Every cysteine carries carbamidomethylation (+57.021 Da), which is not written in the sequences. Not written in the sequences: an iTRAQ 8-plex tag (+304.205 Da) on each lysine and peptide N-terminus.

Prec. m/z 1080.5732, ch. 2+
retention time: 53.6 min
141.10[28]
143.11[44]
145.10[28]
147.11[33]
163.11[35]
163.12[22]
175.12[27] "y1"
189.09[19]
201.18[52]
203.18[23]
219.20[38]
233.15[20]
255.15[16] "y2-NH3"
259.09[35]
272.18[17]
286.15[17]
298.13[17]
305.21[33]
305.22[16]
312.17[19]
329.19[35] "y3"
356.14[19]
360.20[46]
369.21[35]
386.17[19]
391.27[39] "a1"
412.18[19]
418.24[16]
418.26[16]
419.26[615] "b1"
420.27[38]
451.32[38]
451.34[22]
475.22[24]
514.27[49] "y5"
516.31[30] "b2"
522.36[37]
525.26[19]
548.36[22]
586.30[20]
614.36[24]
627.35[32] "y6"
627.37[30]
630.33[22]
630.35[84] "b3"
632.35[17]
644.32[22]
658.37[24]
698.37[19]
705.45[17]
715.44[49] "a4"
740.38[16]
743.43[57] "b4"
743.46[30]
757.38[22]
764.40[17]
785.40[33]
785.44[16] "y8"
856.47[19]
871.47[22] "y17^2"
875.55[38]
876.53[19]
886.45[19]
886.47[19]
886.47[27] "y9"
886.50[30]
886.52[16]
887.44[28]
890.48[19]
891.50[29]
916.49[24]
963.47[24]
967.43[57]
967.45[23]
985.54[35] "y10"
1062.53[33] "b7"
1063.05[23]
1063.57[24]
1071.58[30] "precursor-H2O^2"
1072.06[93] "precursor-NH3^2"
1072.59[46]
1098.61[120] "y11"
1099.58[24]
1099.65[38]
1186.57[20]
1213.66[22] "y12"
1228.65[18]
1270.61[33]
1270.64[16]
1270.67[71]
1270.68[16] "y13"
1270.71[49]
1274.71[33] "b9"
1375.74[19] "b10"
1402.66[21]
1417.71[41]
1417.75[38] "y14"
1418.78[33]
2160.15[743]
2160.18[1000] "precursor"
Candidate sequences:
1. NPNLFGDLVTSALGQGPR (very high, 99%)
Calculated mass: 2159.1642 Da
Precursor error: -15.0 ppm
Intensity explained: 48%
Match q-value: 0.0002

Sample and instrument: Sample origin: Arachis hypogaea. Experimental condition: run type: fraction series; material: shell; extract: high-pH reversed-phase peptide fraction; itraq channels: mixed treatment conditions. Peptides were generated by digestion with trypsin. Instrument | TripleTOF 5600.